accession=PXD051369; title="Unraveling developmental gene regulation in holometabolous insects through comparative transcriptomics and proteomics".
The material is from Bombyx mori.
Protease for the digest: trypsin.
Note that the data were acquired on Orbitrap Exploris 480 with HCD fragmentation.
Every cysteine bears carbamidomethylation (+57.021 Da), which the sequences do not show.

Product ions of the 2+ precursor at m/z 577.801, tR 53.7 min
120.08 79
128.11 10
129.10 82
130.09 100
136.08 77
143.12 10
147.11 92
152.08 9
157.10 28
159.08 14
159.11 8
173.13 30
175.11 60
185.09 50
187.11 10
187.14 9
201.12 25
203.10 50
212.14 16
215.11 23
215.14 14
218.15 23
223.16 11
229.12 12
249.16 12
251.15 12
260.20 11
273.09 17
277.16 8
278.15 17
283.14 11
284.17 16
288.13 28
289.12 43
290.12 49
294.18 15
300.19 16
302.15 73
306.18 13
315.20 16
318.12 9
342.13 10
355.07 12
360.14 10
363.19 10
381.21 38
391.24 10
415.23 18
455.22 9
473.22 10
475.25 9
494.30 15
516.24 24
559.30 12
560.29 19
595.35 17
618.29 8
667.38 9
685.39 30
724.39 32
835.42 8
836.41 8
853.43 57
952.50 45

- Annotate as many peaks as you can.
  * 129.10 = y1-H2O
* 130.09 = y1-NH3
* 136.08 = Y immonium
* 147.11 = y1
* 175.11 = a2
* 185.09 = b2-H2O
* 187.14 = internal-TL-CO
* 201.12 = y2-NH3
* 203.10 = b2
* 215.14 = internal-TL
* 218.15 = y2
* 229.12 = internal-VE
* 249.16 = internal-LY-CO
* 277.16 = internal-LY
* 342.13 = internal-EET-H2O
* 360.14 = internal-EET
* 381.21 = y3
* 473.22 = internal-EETL
* 494.30 = y4
* 595.35 = y5
* 724.39 = y6
* 835.42 = y7-H2O
* 836.41 = y7-NH3
* 853.43 = y7
* 952.50 = y8

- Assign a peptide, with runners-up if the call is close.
  * TTVEETLYAK	0.99